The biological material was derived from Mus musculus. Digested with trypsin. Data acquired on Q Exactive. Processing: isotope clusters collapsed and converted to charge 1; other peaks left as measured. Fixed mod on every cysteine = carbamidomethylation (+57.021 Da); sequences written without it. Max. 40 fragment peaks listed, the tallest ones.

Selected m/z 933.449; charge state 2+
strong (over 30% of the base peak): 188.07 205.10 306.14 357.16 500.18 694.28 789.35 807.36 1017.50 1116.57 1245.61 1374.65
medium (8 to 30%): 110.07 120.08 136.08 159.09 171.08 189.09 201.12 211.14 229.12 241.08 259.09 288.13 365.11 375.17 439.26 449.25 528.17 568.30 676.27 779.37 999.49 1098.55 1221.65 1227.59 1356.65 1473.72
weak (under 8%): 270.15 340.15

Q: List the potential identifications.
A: ENDPTHIPLVEEVSTW
Assignment confidence: 99%
Next best: -

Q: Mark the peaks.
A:
205.10: y1
306.14: y2
694.28: b6
807.36: b7
1017.50: b9
1116.57: b10
1245.61: b11
1374.65: b12
1473.72: b13
288.13: y2-H2O
375.17: y3-H2O
676.27: b6-H2O
789.35: b7-H2O
999.49: b9-H2O
1098.55: b10-H2O
1227.59: b11-H2O
1356.65: b12-H2O
779.37: a7
171.08: int(ST-H2O)
189.09: int(ST)
201.12: int(VE-CO)
211.14: int(IP)
229.12: int(VE)
241.08: int(EE-H2O)
259.09: int(EE)
439.26: int(PLVE)
449.25: int(PTHI)
568.30: int(PLVEE)
110.07: immonium H
159.09: immonium W

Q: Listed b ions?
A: b6, b7, b9, b10, b11, b12 and b13.